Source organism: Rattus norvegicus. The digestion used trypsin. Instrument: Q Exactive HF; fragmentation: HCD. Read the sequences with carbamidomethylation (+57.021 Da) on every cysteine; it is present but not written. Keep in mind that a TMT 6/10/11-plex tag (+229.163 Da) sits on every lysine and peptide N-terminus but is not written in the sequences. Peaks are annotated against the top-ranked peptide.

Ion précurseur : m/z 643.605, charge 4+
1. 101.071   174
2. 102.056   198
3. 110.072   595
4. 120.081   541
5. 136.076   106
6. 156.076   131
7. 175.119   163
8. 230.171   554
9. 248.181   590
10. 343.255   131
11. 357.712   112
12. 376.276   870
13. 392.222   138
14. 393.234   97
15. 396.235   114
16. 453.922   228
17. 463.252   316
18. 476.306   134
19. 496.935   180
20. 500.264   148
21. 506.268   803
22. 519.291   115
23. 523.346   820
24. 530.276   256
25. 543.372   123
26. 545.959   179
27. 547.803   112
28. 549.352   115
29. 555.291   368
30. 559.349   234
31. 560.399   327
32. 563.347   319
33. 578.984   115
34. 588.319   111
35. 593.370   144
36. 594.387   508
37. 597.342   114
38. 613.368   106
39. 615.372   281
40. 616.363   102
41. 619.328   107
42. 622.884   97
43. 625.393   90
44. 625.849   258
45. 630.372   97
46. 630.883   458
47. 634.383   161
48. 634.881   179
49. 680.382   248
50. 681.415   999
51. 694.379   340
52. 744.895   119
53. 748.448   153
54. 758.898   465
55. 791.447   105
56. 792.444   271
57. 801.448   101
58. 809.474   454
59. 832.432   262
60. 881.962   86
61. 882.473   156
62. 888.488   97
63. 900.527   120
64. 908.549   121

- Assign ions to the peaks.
  y1 +K (376.28), y2 +F (523.35), y3 +A (594.39), y4 +S (681.42), y5 +Q (809.47), y6 +V (908.55), b2 +FV (476.31), b3 +H (613.37), b4^2 +T (357.71), b5 +S (801.45), b7^2 +VH (519.29), b8^2 +G (547.80), b9^2 +V (597.34), b10^2 +G (625.85), b11^2 +H (694.38), b11^3 (463.25), b12^2 +E (758.90), b12^3 (506.27), b13^2 +F (832.43), b13^3 (555.29), b14^2 +V (881.96), b14^3 (588.32), y5-NH3 (792.44), y5-H2O^2 (396.24), b5-H2O^2 (392.22), Imm-Q (101.07), Imm-E (102.06), Imm-H (110.07), Imm-F (120.08), cleaved tag (230.17)

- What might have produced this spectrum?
  FVHTSVHGVGHEFVQSAFK 0.99

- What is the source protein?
  Phosphoglucomutase 2 (Pgm2, F7FLB2), residues 281 to 299.

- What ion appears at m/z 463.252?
  mz=463.252; ion=b11^3; description=the first 11 residues (FVHTSVHGVGH), charge 3+